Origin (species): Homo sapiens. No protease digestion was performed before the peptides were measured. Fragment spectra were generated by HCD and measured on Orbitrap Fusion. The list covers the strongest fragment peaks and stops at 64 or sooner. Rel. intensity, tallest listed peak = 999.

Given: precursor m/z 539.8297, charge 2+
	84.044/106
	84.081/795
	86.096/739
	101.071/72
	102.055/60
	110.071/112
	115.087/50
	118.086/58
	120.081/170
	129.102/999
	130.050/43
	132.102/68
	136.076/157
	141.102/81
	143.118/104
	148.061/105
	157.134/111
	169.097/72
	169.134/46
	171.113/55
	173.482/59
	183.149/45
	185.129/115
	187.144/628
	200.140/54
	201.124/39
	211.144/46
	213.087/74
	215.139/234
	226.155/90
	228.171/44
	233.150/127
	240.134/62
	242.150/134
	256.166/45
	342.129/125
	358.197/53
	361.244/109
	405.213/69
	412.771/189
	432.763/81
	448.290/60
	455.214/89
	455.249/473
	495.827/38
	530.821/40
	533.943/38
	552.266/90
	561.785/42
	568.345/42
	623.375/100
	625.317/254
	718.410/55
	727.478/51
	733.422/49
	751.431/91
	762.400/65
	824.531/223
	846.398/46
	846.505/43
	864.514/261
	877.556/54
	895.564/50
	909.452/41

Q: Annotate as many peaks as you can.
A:
- y1 +L, 132.102
- y2 +T, 233.150
- y3 +K, 361.244
- y5 +YV, 623.375
- y6 +Q, 751.431
- y7 +L, 864.514
- y7++, 432.763
- b2 +TI, 215.139
- b6, 718.410
- b7 +K, 846.505
- y6-H2O, 733.422
- a2, 187.144
- prec-H2O++, 530.821
- LQY internal, 405.213
- imm Q-NH3, 84.044
- imm K-NH3, 84.081
- imm L/I, 86.096
- imm Q, 101.071
- imm Y, 136.076

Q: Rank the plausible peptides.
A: TILQYVKTL
ID confidence: 99%

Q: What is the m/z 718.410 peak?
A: The peak at m/z 718.410 is assigned to b6, which represents the first 6 residues (TILQYV), charge 1+.

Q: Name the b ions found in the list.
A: b2, b6 and b7.